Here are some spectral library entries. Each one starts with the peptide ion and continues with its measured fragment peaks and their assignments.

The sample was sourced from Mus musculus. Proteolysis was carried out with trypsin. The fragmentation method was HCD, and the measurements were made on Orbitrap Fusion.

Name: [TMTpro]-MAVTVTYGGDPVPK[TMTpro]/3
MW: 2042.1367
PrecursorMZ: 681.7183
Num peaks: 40
102.055 5
136.076 22 immonium Y
169.134 19 internal PV-CO
173.495 15
173.504 18
175.119 6
197.129 6 internal PV
213.087 11 internal DP
230.170 8
237.123 8
274.691 21 y2++
284.161 5
305.215 10 tag ion
345.204 7
354.208 5
388.289 9
393.141 6 internal YGGD
436.257 10 b1
445.263 7
451.322 28 y1
454.266 7
507.294 15 b2
508.342 5
547.371 12
548.374 100 y2
577.279 6
606.362 23 b3
689.400 16 b4-H2O
707.410 24 b4
719.484 7
744.496 15 y4
788.468 8 b5-H2O
789.357 10
790.359 11
806.477 11 b5
810.397 7
889.515 11 b6-H2O
907.526 11 b6
1010.497 5
1299.657 8 b10
Estimated probability: 99%

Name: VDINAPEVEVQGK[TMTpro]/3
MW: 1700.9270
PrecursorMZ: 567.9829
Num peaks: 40
101.071 11 immonium Q
102.055 11 immonium E
110.071 9
120.081 10
173.501 55
175.119 13
183.113 9
186.087 11
194.648 10
199.108 8
201.124 15
211.108 8
215.103 10 b2
226.164 11 y1++
227.103 31
228.135 14
229.118 13
230.171 10
254.675 9 y2++
305.215 12 tag ion
309.699 20
326.172 25 internal PEV
343.162 10 internal DIN
379.701 9
388.289 9
400.183 10
404.285 9
414.198 11 internal DINA
451.321 48 y1
455.215 31 internal PEVE
485.273 8 a5
508.343 100 y2
513.268 15 b5
548.375 9
610.355 9
618.386 8
619.374 23 y3-NH3
621.337 11
636.401 37 y3
735.468 13 y4
Estimated probability: 99%

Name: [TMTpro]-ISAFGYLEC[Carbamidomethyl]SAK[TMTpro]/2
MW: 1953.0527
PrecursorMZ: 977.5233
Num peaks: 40
136.076 21 immonium Y
149.545 26
149.552 29
149.559 61
149.567 80
149.574 27
149.581 32
173.499 35
230.171 50
233.182 22
305.216 77 tag ion
390.305 35 a1
418.301 100 b1
424.290 24
451.322 79 y1
452.285 70
505.332 39 b2
522.360 24 y2
548.374 24 a3
576.370 54 b3
583.327 45
609.390 20 y3
711.386 40
723.438 38 b4
769.424 41 y4
780.461 45 b5
812.432 21
898.466 28 y5
943.521 38 b6
969.026 21 p-NH3++
1011.546 28 y6
1056.607 34 b7
1185.650 19 b8
1231.638 19 y8
1232.640 22 y8 iso1
1379.703 18
1537.775 23
1793.915 33
1797.943 41
1799.940 33
Estimated probability: 90%

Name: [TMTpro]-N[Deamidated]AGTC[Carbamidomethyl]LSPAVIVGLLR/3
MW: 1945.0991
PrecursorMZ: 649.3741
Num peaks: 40
120.081 13
169.098 20
173.502 65
175.120 20 y1
197.129 12
211.109 17
254.151 16
282.147 32
288.205 77 y2
316.175 15
324.687 11
350.685 22
365.184 49
383.195 35
420.244 33 b1
450.274 12
451.323 32
458.312 12 y4
478.268 16
505.335 15
507.278 11
548.377 15
557.381 17 y5
587.320 16
606.367 15
620.362 29
631.343 17 b4-H2O
670.465 31 y6
688.366 35
718.373 18
721.392 70
769.534 26 y7
801.452 49
809.384 33 b5
840.572 15 y8
914.535 15
937.625 100 y9
1009.501 12 b7
1024.656 34 y10
1047.552 15
Estimated probability: 99%

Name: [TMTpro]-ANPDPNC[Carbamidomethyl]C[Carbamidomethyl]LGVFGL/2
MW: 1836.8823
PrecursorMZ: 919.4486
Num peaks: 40
120.081 22 immonium F
173.493 7
173.502 44
199.108 5
205.097 8 internal FG
212.103 12 internal NP
229.130 5
230.170 7
281.125 6
305.215 7 tag ion
310.140 6 internal PDP
331.144 10 internal C[Carbamidomethyl]LG
336.193 14 y3
350.147 11
372.135 8 internal PNC[Carbamidomethyl]
376.252 13 b1
418.299 9
448.728 5
451.322 22
457.242 9
476.680 5
489.338 12
490.296 29 b2
526.263 5
537.256 24
598.389 6
685.425 5
699.475 7
700.890 6
701.380 8
702.377 100 b4
736.904 6
800.526 7
885.485 5
886.502 5
913.472 12 b6
1002.582 23
1073.501 10 b7
1233.539 7 b8
1403.646 8 b10
Estimated probability: 99%